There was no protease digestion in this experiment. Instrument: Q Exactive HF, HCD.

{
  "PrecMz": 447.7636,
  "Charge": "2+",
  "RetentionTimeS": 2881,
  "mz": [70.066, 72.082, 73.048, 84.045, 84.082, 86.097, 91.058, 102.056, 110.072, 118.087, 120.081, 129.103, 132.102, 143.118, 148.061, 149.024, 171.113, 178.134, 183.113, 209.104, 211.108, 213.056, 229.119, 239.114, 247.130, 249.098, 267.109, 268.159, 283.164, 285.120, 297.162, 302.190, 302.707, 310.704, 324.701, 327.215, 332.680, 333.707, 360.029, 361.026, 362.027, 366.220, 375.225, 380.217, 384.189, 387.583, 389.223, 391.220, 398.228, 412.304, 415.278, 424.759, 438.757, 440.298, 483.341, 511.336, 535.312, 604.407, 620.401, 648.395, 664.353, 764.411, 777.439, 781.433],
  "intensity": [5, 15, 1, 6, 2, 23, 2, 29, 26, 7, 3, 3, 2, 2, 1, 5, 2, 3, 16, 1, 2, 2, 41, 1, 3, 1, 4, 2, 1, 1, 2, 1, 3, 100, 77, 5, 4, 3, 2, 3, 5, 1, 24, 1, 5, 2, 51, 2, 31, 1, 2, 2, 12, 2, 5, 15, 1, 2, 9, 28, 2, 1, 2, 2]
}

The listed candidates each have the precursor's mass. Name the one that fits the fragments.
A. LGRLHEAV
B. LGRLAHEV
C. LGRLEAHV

Option: B; peptide: LGRLAHEV. The b and y ion matches total 8 for A, 13 for B and 8 for C.

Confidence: 99%
Matched peaks:
72.082 → immonium V
84.045 → immonium E-H2O
86.097 → immonium L/I
102.056 → immonium E
110.072 → immonium H
118.087 → y1
143.118 → a2
171.113 → b2
209.104 → int AH
229.119 → y2-H2O
239.114 → int HE-CO
247.130 → y2
249.098 → int HE-H2O
267.109 → int HE
324.701 → b6(2+)
327.215 → b3
380.217 → b7-H2O(2+)
384.189 → y3
389.223 → b7(2+)
391.220 → y7(2+)
412.304 → a4
438.757 → prec-H2O(2+)
440.298 → b4
483.341 → a5
511.336 → b5
620.401 → a6
648.395 → b6
764.411 → y7-NH3
777.439 → b7
781.433 → y7